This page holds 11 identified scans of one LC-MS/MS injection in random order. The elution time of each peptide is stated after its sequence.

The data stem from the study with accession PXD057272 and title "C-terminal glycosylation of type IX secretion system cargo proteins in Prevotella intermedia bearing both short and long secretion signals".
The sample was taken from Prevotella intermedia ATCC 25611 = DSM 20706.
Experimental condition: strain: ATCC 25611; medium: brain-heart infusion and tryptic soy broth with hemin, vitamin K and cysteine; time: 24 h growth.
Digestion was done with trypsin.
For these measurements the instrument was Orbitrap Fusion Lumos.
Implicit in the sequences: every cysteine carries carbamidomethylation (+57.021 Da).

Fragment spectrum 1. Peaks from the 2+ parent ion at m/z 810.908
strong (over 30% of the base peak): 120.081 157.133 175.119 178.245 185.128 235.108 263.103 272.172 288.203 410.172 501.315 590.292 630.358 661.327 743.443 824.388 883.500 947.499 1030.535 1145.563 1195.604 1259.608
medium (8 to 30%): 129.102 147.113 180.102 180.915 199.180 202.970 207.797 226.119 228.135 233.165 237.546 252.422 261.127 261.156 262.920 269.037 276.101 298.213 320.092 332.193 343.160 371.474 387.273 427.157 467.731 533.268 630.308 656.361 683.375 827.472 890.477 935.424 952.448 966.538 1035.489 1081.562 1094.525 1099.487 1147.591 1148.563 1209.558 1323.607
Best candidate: ALLNDM[+15.9949]GM[+15.9949]IENVLR
Match confidence: firm
Fragment ions: 175.119 = y1 | 288.203 = y2 | 387.273 = y3 | 501.315 = y4 | 630.358 = y5 | 743.443 = y6 | 890.477 = y7 | 947.499 = y8 | 1094.525 = y9 | 1209.558 = y10 | 1323.607 = y11 | 185.128 = b2 | 298.213 = b3 | 883.500 = y8-CH4SO | 1030.535 = y9-CH4SO | 1145.563 = y10-CH4SO | 1259.608 = y11-CH4SO | 157.133 = a2 | 320.092 = internal DM[+15.9949]G | 343.160 = internal LND
Probably mixed in: DFFLM[+15.9949]QYAGSNANK/2 at m/z 811.37, with 147.113 = y1 | 261.156 = y2 | 263.103 = b2 | 332.193 = y3 | 410.172 = b3 | 533.268 = y5 | 590.292 = y6 | 661.327 = y7 | 824.388 = y8 | 952.448 = y9 | 1099.487 = y10
Elution time: 42.8 minutes

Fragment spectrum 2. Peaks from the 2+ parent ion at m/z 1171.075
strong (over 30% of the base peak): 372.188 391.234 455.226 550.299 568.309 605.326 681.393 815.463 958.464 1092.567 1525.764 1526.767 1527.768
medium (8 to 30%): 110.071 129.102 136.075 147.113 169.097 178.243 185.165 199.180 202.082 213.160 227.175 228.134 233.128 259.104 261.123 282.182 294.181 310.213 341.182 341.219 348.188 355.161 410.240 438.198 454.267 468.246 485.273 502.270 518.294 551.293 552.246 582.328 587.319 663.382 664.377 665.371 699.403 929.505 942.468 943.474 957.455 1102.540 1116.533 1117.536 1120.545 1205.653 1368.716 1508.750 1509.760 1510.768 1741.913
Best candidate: IVEGEDGCLYIYNPLSGLNSK
Match confidence: firm
Fragment ions: 147.113 = y1 | 348.188 = y3 | 518.294 = y5 | 605.326 = y6 | 815.463 = y8 | 929.505 = y9 | 1092.567 = y10 | 1205.653 = y11 | 1368.716 = y12 | 213.160 = b2 | 129.102 = y1-H2O | 587.319 = y6-H2O | 185.165 = a2 | 372.188 = internal SGLN | 582.328 = internal PLSGLN | 136.075 = imm Y
Elution time: 52.4 minutes

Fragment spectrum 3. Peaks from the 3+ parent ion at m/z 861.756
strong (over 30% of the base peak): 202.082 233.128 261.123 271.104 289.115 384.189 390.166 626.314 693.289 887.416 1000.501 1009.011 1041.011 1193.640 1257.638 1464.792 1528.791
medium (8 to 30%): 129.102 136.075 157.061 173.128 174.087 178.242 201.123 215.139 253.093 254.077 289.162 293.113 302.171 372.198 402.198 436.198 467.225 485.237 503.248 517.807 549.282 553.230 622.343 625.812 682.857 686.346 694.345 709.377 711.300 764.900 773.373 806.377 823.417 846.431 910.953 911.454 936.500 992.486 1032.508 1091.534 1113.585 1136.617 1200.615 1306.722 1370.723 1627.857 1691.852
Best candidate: NSSLTPYEYGTIGSLLNSHLM[+15.9949]NR
Match confidence: firm
Fragment ions: 289.162 = y2 | 436.198 = y3 | 549.282 = y4 | 686.346 = y5 | 773.373 = y6 | 887.416 = y7 | 1000.501 = y8 | 1113.585 = y9 | 1200.615 = y10 | 1257.638 = y11 | 1370.723 = y12 | 1528.791 = y14 | 764.900 = y14++ | 1691.852 = y15 | 846.431 = y15++ | 910.953 = y16++ | 992.486 = y17++ | 1041.011 = y18++ | 1091.534 = y19++ | 202.082 = b2 | 289.115 = b3 | 402.198 = b4 | 503.248 = b5 | 372.198 = y3-CH4SO | 622.343 = y5-CH4SO | 709.377 = y6-CH4SO | 823.417 = y7-CH4SO | 936.500 = y8-CH4SO | 1136.617 = y10-CH4SO | 1193.640 = y11-CH4SO | 1306.722 = y12-CH4SO | 1464.792 = y14-CH4SO | 1627.857 = y15-CH4SO | 1009.011 = y18-CH4SO++ | 271.104 = b3-H2O | 384.189 = b4-H2O | 485.237 = b5-H2O | 174.087 = a2 | 261.123 = a3 | 173.128 = internal SL-CO | 201.123 = internal SL | 215.139 = internal LT | 293.113 = internal YE | 302.171 = internal SLT | 390.166 = internal PYE | 553.230 = internal PYEY | 711.300 = internal PYEYGT | 136.075 = imm Y | 911.454 = y16++ M+1
Elution time: 46.4 minutes

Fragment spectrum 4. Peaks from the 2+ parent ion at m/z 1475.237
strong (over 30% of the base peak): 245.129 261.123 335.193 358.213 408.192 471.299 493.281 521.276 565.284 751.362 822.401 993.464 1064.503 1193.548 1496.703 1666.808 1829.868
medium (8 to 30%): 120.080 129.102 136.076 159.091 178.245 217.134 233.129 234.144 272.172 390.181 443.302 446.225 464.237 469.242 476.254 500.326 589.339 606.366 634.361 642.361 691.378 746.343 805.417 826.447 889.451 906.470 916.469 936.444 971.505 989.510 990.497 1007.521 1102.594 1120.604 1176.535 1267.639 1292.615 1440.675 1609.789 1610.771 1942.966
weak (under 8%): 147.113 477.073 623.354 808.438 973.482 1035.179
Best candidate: YPFLLGNTTIYGLGFVEAGNAWTETSK
Match confidence: firm
Fragment ions: 147.113 = y1 | 234.144 = y2 | 335.193 = y3 | 464.237 = y4 | 565.284 = y5 | 751.362 = y6 | 822.401 = y7 | 936.444 = y8 | 993.464 = y9 | 1064.503 = y10 | 1193.548 = y11 | 1292.615 = y12 | 1496.703 = y14 | 1609.789 = y15 | 1666.808 = y16 | 1829.868 = y17 | 1942.966 = y18 | 261.123 = b2 | 408.192 = b3 | 521.276 = b4 | 634.361 = b5 | 691.378 = b6 | 805.417 = b7 | 906.470 = b8 | 1007.521 = b9 | 1120.604 = b10 | 129.102 = y1-H2O | 446.225 = y4-H2O | 390.181 = b3-H2O | 889.451 = b8-NH3 | 989.510 = b9-H2O | 990.497 = b9-NH3 | 1102.594 = b10-H2O | 233.129 = a2 | 493.281 = a4 | 606.366 = a5 | 217.134 = internal PF-CO | 245.129 = internal PF | 358.213 = internal PFL | 471.299 = internal PFLL | 642.361 = internal PFLLGN | 120.080 = imm F | 136.076 = imm Y | 159.091 = imm W
Elution time: 61.4 minutes

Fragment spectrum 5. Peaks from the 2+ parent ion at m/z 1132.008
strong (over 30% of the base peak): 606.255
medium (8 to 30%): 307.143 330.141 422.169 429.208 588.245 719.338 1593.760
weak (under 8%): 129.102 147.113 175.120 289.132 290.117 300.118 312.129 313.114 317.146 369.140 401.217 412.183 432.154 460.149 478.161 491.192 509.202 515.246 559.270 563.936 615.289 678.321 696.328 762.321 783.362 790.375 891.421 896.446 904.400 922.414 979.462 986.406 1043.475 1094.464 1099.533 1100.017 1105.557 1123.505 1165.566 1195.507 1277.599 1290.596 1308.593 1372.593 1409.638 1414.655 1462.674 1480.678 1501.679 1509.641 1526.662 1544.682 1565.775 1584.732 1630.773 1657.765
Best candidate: NSQVWM[+15.9949]SHGDTITAIPSDCK
Match confidence: firm
Fragment ions: 147.113 = y1 | 307.143 = y2 | 422.169 = y3 | 509.202 = y4 | 606.255 = y5 | 719.338 = y6 | 790.375 = y7 | 891.421 = y8 | 1105.557 = y10 | 1277.599 = y12 | 1414.655 = y13 | 1501.679 = y14 | 330.141 = b3 | 429.208 = b4 | 615.289 = b5 | 762.321 = b6 | 986.406 = b8 | 1372.593 = b12 | 1544.682 = b14 | 1657.765 = b15 | 129.102 = y1-H2O | 289.132 = y2-H2O | 290.117 = y2-NH3 | 491.192 = y4-H2O | 588.245 = y5-H2O | 1584.732 = y15-CH4SO | 312.129 = b3-H2O | 313.114 = b3-NH3 | 412.183 = b4-NH3 | 922.414 = b8-CH4SO | 1094.464 = b10-CH4SO | 1195.507 = b11-CH4SO | 1308.593 = b12-CH4SO | 1409.638 = b13-CH4SO | 1480.678 = b14-CH4SO | 1526.662 = b14-H2O | 1593.760 = b15-CH4SO | 401.217 = a4 | 1123.505 = precursor-NH3++ | 300.118 = internal PSD | 460.149 = internal PSDC
Elution time: 32.8 minutes

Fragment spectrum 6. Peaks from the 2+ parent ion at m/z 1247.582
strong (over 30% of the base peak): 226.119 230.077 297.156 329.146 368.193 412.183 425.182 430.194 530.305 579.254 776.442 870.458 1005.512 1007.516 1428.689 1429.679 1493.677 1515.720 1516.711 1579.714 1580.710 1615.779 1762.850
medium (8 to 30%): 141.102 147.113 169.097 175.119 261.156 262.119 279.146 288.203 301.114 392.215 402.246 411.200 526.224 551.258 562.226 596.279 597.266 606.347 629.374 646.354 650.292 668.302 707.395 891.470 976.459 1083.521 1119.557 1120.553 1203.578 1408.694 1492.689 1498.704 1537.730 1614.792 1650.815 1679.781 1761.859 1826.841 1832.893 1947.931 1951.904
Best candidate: NDVTLGDEIECQIHYTTISSAK
Match confidence: good
Fragment ions: 147.113 = y1 | 392.215 = y4 | 606.347 = y6 | 707.395 = y7 | 870.458 = y8 | 1007.516 = y9 | 1408.694 = y12 | 1537.730 = y13 | 1650.815 = y14 | 1951.904 = y17 | 976.459 = y17++ | 1083.521 = y19++ | 230.077 = b2 | 329.146 = b3 | 430.194 = b4 | 1761.859 = y15-H2O | 412.183 = b4-H2O | 1762.850 = y15-H2O M+1
Elution time: 43.4 minutes

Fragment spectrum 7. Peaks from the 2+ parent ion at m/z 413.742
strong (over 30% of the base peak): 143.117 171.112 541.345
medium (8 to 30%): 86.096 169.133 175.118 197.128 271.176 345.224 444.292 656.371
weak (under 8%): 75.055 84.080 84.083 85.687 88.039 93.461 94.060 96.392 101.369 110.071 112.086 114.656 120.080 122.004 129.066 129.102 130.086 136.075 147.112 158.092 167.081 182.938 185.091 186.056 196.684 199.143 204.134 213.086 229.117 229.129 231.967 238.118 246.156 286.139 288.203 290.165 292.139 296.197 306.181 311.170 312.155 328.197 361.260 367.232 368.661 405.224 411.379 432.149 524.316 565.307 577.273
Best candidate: GIDPVVAR
Match confidence: firm
Fragment ions: 175.118 = y1 | 246.156 = y2 | 345.224 = y3 | 444.292 = y4 | 541.345 = y5 | 271.176 = y5++ | 656.371 = y6 | 171.112 = b2 | 286.139 = b3 | 158.092 = y1-NH3 | 229.129 = y2-NH3 | 328.197 = y3-NH3 | 524.316 = y5-NH3 | 143.117 = a2 | 169.133 = internal PV-CO | 185.091 = internal DP-CO | 197.128 = internal PV | 199.143 = internal VV | 213.086 = internal DP | 229.117 = internal ID | 296.197 = internal PVV | 312.155 = internal DPV | 367.232 = internal PVVA | 86.096 = imm L/I | 88.039 = imm D | 112.086 = imm R-NH3
Elution time: 27.0 minutes

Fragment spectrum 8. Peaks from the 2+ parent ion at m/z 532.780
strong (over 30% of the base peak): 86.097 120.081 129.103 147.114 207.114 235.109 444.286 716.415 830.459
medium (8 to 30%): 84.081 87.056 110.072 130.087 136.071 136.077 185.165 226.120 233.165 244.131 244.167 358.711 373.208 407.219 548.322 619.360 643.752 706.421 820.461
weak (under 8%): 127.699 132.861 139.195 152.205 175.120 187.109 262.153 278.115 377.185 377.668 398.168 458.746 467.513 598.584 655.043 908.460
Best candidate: SFNPASWKK
Match confidence: firm
Fragment ions: 147.114 = y1 | 548.322 = y4 | 619.360 = y5 | 716.415 = y6 | 358.711 = y6++ | 830.459 = y7 | 235.109 = b2 | 129.103 = y1-H2O | 130.087 = y1-NH3 | 407.219 = y7-NH3++ | 207.114 = a2 | 84.081 = imm K-NH3 | 87.056 = imm N | 120.081 = imm F
Elution time: 26.2 minutes

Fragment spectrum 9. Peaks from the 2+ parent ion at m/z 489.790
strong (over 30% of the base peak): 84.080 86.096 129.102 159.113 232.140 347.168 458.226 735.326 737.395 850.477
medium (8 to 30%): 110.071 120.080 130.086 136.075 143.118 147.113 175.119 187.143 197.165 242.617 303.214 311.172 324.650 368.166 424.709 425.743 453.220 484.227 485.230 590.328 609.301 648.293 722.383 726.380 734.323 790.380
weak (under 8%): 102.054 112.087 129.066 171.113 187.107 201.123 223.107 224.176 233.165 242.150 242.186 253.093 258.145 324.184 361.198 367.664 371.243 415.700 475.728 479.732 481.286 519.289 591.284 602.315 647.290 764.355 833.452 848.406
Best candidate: KLFATDRK
Match confidence: firm
Fragment ions: 147.113 = y1 | 303.214 = y2 | 519.289 = y4 | 590.328 = y5 | 737.395 = y6 | 850.477 = y7 | 425.743 = y7++ | 242.186 = b2 | 129.102 = y1-H2O | 130.086 = y1-NH3 | 833.452 = y7-NH3 | 224.176 = b2-H2O | 371.243 = b3-H2O | 84.080 = imm K-NH3 | 86.096 = imm L/I | 112.087 = imm R-NH3 | 120.080 = imm F
Elution time: 20.4 minutes

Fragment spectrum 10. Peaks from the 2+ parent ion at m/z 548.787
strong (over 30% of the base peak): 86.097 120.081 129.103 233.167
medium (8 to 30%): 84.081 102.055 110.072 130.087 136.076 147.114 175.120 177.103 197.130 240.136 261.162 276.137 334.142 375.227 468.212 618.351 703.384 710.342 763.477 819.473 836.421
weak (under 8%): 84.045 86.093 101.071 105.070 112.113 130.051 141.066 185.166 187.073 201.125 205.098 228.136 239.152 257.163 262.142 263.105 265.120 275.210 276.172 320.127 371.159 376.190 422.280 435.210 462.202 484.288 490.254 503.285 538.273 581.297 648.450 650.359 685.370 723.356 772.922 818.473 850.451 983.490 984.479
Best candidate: IFDAFQKLD
Match confidence: firm
Fragment ions: 375.227 = y3 | 503.285 = y4 | 650.359 = y5 | 836.421 = y7 | 983.490 = y8 | 261.162 = b2 | 376.190 = b3 | 850.451 = b7 | 703.384 = y6-H2O | 233.167 = a2 | 462.202 = internal DAFQ | 84.045 = imm Q-NH3 | 84.081 = imm K-NH3 | 86.097 = imm L/I | 101.071 = imm Q | 120.081 = imm F
Probably mixed in: EGFDLIFKK/2 at m/z 548.81, with 147.114 = y1 | 187.073 = b2 | 275.210 = y2 | 334.142 = b3 | 422.280 = y3 | 648.450 = y5 | 763.477 = y6
Elution time: 43.4 minutes

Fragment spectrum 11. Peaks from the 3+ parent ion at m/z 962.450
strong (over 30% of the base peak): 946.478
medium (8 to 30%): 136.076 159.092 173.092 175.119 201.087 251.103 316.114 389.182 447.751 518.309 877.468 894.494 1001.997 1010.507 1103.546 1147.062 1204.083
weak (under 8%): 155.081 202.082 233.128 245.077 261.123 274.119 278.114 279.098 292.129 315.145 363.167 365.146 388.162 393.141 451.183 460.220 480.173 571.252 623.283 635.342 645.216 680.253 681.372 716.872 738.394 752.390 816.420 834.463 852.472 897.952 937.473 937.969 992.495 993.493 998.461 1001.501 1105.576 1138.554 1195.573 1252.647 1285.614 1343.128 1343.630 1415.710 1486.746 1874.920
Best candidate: AEDYNSWQPYQAYFLDGRYPFVR
Match confidence: firm
Fragment ions: 175.119 = y1 | 518.309 = y4 | 681.372 = y5 | 894.494 = y7 | 447.751 = y7++ | 635.342 = y10++ | 716.872 = y11++ | 752.390 = y12++ | 816.420 = y13++ | 897.952 = y14++ | 946.478 = y15++ | 1010.507 = y16++ | 1103.546 = y17++ | 1147.062 = y18++ | 1204.083 = y19++ | 1285.614 = y20++ | 1343.128 = y21++ | 201.087 = b2 | 316.114 = b3 | 680.253 = b6 | 877.468 = y7-NH3 | 992.495 = y8-NH3 | 1105.576 = y9-NH3 | 1252.647 = y10-NH3 | 1415.710 = y11-NH3 | 1486.746 = y12-NH3 | 1874.920 = y15-NH3 | 937.473 = y15-H2O++ | 937.969 = y15-NH3++ | 1001.501 = y16-H2O++ | 1001.997 = y16-NH3++ | 1138.554 = y18-NH3++ | 1195.573 = y19-NH3++ | 173.092 = a2 | 202.082 = internal NS | 233.128 = internal PY-CO | 245.077 = internal ED | 251.103 = internal DY-CO | 261.123 = internal PY | 274.119 = internal SW | 278.114 = internal YN | 279.098 = internal DY | 292.129 = internal YQ | 315.145 = internal WQ | 363.167 = internal YQA | 365.146 = internal YNS | 388.162 = internal NSW | 389.182 = internal QPY | 393.141 = internal DYN | 460.220 = internal PYQA | 480.173 = internal DYNS | 623.283 = internal PYQAY | 136.076 = imm Y | 159.092 = imm W | 993.493 = y8-NH3 M+1 | 1343.630 = y21++ M+1
Elution time: 50.7 minutes